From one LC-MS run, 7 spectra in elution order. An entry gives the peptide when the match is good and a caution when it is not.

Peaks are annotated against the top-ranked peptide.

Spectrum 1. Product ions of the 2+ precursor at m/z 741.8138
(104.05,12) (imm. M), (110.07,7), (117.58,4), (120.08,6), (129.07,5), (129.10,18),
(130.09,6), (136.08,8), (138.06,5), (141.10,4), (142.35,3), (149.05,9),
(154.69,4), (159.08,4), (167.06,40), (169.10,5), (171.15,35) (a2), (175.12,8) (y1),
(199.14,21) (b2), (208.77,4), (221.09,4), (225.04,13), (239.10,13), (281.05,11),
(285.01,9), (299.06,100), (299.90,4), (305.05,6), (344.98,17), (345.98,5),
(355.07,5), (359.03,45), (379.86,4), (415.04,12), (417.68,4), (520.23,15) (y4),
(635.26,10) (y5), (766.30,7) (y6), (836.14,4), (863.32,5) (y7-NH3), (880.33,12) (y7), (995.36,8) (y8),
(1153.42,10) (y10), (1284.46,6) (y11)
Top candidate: VVMGTN(deam)NMDNC(cam)AR
Confidence: 98%
Molecular formula: C56H95N19O22S3; Share of listed intensity explained: 28%; Bond coverage: 8 of 12; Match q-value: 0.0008; Residues the ladder does not order: G4-T5, N10-A12

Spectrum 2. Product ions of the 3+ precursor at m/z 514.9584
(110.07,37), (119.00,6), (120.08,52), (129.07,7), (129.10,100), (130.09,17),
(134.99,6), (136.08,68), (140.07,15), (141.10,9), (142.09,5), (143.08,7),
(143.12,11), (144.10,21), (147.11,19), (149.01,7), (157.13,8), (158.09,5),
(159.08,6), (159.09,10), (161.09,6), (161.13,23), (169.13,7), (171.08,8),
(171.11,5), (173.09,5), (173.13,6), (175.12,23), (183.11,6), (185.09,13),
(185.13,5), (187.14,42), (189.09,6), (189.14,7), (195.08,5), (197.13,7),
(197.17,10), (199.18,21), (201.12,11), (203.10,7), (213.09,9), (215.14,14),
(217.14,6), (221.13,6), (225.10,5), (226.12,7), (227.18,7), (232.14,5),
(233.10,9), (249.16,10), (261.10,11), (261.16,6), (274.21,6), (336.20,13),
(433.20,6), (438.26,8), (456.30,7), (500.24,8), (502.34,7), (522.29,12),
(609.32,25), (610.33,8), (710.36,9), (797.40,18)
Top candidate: unknown

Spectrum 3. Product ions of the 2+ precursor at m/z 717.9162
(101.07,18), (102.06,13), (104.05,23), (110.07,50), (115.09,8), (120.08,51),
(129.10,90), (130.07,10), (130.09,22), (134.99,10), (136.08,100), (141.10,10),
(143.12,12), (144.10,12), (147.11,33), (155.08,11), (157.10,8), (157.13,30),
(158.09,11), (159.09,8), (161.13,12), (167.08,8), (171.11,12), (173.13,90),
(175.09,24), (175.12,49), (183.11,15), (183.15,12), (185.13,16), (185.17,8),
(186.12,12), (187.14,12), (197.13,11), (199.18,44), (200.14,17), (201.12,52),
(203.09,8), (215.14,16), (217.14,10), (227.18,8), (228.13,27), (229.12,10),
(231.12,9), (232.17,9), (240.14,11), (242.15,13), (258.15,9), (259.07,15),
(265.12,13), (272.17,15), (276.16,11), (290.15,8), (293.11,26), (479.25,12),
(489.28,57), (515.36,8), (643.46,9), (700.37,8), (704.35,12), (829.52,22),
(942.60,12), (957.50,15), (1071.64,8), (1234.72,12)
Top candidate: no confident match

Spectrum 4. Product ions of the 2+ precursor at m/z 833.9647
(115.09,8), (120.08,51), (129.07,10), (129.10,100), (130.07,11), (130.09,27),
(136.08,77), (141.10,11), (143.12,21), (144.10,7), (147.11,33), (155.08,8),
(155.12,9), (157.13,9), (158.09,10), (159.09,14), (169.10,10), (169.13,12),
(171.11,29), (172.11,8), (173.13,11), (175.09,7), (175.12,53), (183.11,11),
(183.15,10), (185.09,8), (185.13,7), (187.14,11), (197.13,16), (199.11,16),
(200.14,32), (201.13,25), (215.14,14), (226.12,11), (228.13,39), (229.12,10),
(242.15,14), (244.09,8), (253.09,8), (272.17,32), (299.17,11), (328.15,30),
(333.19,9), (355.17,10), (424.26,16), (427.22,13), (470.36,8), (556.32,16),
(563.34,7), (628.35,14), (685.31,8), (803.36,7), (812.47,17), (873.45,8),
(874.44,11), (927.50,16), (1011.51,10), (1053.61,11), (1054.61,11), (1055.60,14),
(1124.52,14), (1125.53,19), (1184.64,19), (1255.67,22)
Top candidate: none found

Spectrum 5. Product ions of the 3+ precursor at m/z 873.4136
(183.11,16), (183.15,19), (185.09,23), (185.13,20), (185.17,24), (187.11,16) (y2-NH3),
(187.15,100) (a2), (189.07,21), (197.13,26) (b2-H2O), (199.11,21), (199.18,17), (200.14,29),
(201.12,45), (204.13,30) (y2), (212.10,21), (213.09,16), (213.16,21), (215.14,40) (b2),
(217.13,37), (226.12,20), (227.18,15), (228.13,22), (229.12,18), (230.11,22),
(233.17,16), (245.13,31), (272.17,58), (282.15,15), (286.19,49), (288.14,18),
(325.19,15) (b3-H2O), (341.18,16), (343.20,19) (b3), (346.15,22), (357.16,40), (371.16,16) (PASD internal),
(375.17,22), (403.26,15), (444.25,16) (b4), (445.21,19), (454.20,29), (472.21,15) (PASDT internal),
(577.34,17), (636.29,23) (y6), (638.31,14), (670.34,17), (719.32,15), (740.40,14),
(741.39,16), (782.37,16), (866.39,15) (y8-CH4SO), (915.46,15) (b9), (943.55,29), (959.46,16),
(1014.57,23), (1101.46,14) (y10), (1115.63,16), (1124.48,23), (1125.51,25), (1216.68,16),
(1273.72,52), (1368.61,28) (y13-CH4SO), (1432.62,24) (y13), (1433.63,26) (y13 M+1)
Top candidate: TIQTPASDTVVAPFSGNFM(ox)TTDDGK via the M+2 peak
Confidence: 80%

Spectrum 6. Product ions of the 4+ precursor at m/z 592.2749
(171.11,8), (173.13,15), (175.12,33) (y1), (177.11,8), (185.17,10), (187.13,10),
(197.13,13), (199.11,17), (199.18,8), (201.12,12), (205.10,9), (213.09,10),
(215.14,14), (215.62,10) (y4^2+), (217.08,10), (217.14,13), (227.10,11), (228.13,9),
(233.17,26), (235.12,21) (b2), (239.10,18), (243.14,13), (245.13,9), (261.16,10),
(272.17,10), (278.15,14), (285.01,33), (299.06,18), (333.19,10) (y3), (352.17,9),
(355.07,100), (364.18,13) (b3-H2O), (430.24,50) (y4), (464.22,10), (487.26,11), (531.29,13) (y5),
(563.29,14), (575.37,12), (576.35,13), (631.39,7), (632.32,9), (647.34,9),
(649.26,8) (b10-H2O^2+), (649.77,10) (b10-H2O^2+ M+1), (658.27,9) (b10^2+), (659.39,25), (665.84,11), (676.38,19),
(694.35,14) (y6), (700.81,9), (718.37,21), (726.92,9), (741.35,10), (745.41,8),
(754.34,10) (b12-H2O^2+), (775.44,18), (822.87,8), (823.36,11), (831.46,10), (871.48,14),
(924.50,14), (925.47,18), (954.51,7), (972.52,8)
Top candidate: HPFWEQVHESLPFYTPTGR with a calcium ion in place of two protons (+37.947 Da); the site is not settled
Confidence: 20%
Alternative assignments: HPFWEQVHESIPFYTPTGR and a calcium ion in place of two protons (+37.947 Da), position not fixed by the fragments (confidence 20%)
These differ only by I and L, which have the same mass.

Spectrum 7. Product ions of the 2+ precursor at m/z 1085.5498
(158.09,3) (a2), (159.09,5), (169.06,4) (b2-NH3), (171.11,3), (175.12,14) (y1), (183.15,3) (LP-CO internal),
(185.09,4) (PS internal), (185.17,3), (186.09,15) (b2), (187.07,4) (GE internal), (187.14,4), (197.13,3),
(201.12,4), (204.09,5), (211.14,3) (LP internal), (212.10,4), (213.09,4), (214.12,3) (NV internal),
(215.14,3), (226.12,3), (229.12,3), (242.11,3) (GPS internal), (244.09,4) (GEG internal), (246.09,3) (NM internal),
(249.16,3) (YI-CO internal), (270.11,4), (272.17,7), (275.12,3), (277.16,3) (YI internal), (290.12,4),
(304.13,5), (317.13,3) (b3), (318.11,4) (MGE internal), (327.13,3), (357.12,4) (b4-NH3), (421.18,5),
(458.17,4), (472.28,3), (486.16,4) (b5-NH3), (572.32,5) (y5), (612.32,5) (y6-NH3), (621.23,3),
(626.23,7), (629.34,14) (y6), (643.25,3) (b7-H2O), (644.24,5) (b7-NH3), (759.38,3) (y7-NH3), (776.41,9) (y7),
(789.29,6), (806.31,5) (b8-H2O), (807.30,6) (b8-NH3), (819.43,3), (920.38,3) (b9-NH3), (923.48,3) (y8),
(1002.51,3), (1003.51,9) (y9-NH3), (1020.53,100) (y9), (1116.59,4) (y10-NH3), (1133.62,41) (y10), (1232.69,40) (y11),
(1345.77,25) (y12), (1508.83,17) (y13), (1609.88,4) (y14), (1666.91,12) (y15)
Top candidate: ANMGEGTYIVLPFFGPSNVR via the M+1 peak
Confidence: 98%
Molecular formula: C99H149N25O28S; Share of listed intensity explained: 80%; Bond coverage: 14 of 19; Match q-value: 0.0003; Residues the ladder does not order: A1-N2, G4-E5, P16-V19

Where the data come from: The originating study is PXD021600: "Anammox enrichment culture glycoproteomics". Species listed for the study: Candidatus Kuenenia stuttgartensis and Candidatus Brocadia sapporoensis. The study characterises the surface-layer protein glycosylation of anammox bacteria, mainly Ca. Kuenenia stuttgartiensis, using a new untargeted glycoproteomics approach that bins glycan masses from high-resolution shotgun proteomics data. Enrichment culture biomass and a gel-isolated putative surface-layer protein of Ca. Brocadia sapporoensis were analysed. Conditions of this sample: material: enrichment culture biomass. Proteins were cut into peptides with trypsin. Measured on Q Exactive (HCD).